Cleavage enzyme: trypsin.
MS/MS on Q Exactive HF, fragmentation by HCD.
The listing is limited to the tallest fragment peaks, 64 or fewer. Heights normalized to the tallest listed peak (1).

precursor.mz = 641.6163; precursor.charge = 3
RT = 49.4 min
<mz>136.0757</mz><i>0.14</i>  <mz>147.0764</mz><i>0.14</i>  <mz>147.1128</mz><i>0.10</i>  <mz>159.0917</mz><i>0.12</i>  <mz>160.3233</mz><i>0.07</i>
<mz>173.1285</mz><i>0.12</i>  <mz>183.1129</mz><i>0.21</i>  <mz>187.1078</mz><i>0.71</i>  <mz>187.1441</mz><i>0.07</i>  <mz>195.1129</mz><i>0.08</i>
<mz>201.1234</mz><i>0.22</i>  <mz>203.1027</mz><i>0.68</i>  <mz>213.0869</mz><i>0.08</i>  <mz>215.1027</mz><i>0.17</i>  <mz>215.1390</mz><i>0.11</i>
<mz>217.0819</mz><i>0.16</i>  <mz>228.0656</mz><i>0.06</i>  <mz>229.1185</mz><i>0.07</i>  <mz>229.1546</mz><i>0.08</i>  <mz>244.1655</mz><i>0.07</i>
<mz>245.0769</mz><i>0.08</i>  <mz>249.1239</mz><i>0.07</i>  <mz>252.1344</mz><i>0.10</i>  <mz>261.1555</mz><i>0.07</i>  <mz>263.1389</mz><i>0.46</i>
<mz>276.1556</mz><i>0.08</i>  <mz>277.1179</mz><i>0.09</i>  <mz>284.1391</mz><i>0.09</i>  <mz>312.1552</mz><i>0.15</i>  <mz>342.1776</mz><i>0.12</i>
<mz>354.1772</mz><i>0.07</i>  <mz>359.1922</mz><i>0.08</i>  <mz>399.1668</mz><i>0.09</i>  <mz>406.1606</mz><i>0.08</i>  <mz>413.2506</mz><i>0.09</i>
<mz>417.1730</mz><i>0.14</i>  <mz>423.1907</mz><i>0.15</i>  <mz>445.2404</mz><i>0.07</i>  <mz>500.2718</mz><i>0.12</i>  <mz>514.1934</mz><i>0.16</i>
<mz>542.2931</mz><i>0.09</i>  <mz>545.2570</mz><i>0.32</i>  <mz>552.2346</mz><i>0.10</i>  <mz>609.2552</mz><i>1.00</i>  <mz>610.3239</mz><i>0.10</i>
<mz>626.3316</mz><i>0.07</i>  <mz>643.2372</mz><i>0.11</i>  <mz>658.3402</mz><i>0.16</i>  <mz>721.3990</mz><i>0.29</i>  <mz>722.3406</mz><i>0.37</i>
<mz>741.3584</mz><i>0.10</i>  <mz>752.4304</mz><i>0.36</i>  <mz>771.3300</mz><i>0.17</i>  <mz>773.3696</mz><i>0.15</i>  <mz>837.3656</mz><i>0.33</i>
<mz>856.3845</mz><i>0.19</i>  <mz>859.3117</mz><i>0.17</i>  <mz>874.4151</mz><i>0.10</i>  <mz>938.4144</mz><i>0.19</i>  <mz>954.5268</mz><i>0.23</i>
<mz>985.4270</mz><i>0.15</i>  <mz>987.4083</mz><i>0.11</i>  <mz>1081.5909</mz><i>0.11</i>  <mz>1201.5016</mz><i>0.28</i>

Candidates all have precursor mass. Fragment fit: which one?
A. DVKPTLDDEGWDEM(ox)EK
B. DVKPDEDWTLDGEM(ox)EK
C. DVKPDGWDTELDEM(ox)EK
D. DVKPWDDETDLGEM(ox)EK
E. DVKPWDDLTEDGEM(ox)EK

Answer: D (DVKPWDDETDLGEM(ox)EK).

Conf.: almost certain, 99%
Peak assignments: 609.2552 -> y5; 187.1078 -> a2; 722.3406 -> y6; 837.3656 -> y7; 545.2570 -> y5-64; 1201.5016 -> b10; 856.3845 -> b7; 938.4144 -> y8; 215.1027 -> b2; 514.1934 -> PWDD internal; 658.3402 -> y6-64; 773.3696 -> y7-64; 985.4270 -> b8; 423.1907 -> y3; 159.0917 -> Imm-W; 643.2372 -> PWDDE internal; 552.2346 -> y4; 147.1128 -> y1; 874.4151 -> y8-64; 741.3584 -> b6; 399.1668 -> PWD internal; 406.1606 -> y3-17; 359.1922 -> y3-64; 276.1556 -> y2; 626.3316 -> b5